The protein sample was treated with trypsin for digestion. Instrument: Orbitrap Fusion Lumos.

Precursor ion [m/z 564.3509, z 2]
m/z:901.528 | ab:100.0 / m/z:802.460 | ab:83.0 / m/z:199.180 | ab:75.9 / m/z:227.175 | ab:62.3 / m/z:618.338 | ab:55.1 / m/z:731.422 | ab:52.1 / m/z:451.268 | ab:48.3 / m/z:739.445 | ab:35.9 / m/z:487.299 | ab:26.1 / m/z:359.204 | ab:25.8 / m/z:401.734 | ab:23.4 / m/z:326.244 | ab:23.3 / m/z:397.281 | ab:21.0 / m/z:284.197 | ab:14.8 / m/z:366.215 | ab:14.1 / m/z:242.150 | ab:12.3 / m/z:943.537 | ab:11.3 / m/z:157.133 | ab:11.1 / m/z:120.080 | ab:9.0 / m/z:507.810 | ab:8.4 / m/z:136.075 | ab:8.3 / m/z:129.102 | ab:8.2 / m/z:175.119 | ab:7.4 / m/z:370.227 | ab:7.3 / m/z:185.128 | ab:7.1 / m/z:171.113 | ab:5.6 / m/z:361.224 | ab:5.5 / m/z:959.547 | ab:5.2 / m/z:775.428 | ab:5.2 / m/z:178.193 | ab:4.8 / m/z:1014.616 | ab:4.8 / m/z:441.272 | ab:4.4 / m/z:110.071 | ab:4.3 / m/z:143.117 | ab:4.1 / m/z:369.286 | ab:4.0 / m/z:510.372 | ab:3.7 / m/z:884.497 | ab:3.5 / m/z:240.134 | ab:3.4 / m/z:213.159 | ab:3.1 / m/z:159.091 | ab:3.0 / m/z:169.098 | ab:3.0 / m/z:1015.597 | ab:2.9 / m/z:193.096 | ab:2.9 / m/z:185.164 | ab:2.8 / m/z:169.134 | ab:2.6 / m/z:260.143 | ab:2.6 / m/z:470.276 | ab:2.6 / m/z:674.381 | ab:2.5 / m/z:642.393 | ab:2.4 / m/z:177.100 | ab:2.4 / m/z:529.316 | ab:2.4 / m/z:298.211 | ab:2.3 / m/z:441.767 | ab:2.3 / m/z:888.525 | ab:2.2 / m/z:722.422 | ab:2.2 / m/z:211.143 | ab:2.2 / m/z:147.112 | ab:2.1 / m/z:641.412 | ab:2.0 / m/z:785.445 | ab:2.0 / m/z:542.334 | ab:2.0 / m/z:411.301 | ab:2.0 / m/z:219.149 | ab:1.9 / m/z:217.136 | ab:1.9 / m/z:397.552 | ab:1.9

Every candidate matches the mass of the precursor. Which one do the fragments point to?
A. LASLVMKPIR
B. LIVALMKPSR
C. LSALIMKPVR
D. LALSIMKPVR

B; LIVALMKPSR.

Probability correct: 0.99
Annotation: 143.12 internal-VA-CO, 157.13 internal-AL-CO, 171.11 internal-VA, 175.12 y1, 185.13 internal-AL, 185.16 internal-IV-CO, 199.18 a2, 213.16 internal-IV, 227.18 b2, 260.14 internal-MK, 284.20 internal-IVA, 326.24 b3, 359.20 y3, 366.22 y6++, 369.29 a4, 397.28 b4, 401.73 y7++, 451.27 y8++, 470.28 y4-NH3, 487.30 y4, 507.81 y9++, 618.34 y5, 641.41 b6, 731.42 y6, 802.46 y7, 884.50 y8-NH3, 901.53 y8, 1014.62 y9